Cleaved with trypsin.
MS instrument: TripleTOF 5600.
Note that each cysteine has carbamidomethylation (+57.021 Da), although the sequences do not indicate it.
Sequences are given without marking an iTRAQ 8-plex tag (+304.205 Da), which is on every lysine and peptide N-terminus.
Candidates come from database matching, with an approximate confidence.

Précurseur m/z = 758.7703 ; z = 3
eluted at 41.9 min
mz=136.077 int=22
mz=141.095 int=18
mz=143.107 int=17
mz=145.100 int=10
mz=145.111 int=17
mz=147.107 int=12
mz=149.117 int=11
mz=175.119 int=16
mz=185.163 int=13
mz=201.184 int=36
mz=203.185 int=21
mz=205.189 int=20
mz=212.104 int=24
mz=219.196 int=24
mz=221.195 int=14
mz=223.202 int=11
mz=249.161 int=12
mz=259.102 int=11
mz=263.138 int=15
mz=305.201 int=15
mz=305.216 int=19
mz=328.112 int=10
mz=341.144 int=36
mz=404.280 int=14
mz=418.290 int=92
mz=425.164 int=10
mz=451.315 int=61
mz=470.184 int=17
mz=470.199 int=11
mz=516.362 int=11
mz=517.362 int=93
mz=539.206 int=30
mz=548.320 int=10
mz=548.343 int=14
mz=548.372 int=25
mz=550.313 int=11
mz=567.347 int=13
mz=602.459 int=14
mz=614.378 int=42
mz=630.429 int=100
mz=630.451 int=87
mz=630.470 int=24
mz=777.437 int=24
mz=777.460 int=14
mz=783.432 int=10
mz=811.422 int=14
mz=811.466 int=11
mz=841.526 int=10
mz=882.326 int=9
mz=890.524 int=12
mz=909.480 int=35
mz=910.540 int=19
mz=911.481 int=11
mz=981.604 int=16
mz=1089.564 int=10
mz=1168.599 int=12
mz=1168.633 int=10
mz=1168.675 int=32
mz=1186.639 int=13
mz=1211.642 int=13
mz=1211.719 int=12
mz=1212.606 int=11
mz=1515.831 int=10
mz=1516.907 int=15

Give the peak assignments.
* 451.315 = y1 +K
* 614.378 = y2 +Y
* 777.437 = y3 +Y
* 890.524 = y4 +I
* 418.290 = b1 +I
* 517.362 = b2 +V
* 630.451 = b3 +I
* 841.526 = b5 +PN
* 1186.639 = b8 +EES
* 1168.633 = b8-H2O
* 602.459 = a3
* 341.144 = internal PNE
* 470.184 = internal PNEE
* 136.077 = imm Y

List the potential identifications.
IVIPNEESVVIYYK
Estimated probability: 0.99
Next best: none

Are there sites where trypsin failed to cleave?
None present.

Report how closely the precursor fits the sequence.
The calculated m/z equals 758.7784; accordingly, the error equals -10.6 ppm.